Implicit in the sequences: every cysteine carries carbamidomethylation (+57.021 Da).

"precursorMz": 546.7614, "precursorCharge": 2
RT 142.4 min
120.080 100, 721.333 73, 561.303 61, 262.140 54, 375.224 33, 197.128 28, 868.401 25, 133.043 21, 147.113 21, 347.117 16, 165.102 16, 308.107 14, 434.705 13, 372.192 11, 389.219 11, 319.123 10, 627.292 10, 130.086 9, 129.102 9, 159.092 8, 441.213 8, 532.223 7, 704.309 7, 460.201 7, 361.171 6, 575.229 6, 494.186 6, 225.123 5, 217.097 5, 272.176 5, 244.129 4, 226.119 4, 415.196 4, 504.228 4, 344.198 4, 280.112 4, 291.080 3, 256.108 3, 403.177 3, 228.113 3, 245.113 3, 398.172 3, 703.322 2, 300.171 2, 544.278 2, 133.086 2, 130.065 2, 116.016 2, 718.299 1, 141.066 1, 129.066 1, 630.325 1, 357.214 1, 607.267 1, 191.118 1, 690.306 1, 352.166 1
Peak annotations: y(1) +K 147.113, y(2) +D 262.140, y(3) +L 375.224, y(4) +W 561.303, y(5) +C 721.333, y(5)++ 361.171, y(6) +F 868.401, y(6)++ 434.705, b(2) +(pyro)-QL 225.123, b(3) +F 372.192, b(4) +C 532.223, b(5) +W 718.299, y(1)-H2O 129.102, y(1)-NH3 130.086, y(2)-H2O 244.129, y(2)-NH3 245.113, y(3)-H2O 357.214, y(4)-NH3 544.278, y(5)-H2O 703.322, y(5)-NH3 704.309, y(5)-H2O++ 352.166, a(2) 197.128, a(3) 344.198, a(4) 504.228, a(5) 690.306, internal WL-CO 272.176, internal FC-CO 280.112, internal WL 300.171, internal FC 308.107, internal CW-CO 319.123, internal CW 347.117, internal WLD 415.196, internal CWL 460.201, internal FCW 494.186, internal CWLD 575.229, internal LFCW 607.267, imm(F) 120.080, imm(C(cam)) 133.043, imm(W) 159.092
Hits:
#1 (pyro)-QLFCWLDK: medium
#2 (pyro)-QLFCWIDK: very low
Measured neutral mass: 1091.508 Da

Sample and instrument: Sample: Homo sapiens. Sample conditions: material: retinal pigment epithelium, organelle-enriched fraction; clinical group: no AMD (Minnesota Grading System stage 1). The protease here was trypsin. Spectrometer: Orbitrap Fusion Lumos.